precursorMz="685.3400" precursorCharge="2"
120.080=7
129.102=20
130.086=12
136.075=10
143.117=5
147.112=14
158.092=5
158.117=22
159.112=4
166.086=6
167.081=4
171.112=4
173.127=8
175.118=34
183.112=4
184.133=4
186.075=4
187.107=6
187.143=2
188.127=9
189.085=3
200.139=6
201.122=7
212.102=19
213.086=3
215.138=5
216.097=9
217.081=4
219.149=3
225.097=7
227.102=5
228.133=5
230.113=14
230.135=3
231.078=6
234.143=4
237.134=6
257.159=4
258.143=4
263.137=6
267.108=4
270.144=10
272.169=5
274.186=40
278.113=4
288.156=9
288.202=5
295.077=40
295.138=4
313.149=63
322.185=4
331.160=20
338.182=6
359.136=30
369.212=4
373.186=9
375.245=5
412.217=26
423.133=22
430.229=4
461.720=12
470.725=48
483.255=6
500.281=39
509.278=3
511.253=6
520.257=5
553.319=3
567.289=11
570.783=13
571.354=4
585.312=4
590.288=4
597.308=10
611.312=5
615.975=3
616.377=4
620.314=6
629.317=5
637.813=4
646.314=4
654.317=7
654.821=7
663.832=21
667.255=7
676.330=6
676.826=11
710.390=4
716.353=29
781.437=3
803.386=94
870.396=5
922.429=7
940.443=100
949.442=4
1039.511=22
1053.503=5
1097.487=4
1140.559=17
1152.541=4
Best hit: (carb)-SVTVHSSEPEVR [0.90]
Modified residues: carbamylation on the N-terminus; Chemical formula: C56H92N18O22; Calculated monoisotopic mass: 1368.6634 Da; Precursor error: +1.5 ppm; Bond coverage: 10 of 11; Precursor neutral mass: 1368.665 Da; Order taken from the database: P9-E10
Matched peaks:
  175.118 y1
  274.186 y2
  500.281 y4
  629.317 y5
  716.353 y6
  803.386 y7
  940.443 y8
  470.725 y8(2+)
  1039.511 y9
  520.257 y9(2+)
  1140.559 y10
  570.783 y10(2+)
  620.314 y11(2+)
  230.113 b2
  331.160 b3
  430.229 b4
  567.289 b5
  654.317 b6
  870.396 b8
  158.092 y1-NH3
  257.159 y2-NH3
  483.255 y4-NH3
  611.312 y5-H2O
  922.429 y8-H2O
  461.720 y8-H2O(2+)
  511.253 y9-H2O(2+)
  212.102 b2-H2O
  313.149 b3-H2O
  412.217 b4-H2O
  676.330 parent-H2O(2+)
  676.826 parent-NH3(2+)
  173.127 internal VT-CO
  183.112 internal VT-H2O
  189.085 internal SE-CO
  201.122 internal VT
  217.081 internal SE
  225.097 internal HS
  227.102 internal EP
  237.134 internal VH
  338.182 internal TVH

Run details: Taxon: Homo sapiens. Experimental condition: run type: fraction series; strain: HEK293; material: cells; dose: 1 mg peptide; fraction: 02. MS2 fragmentation method: HCD.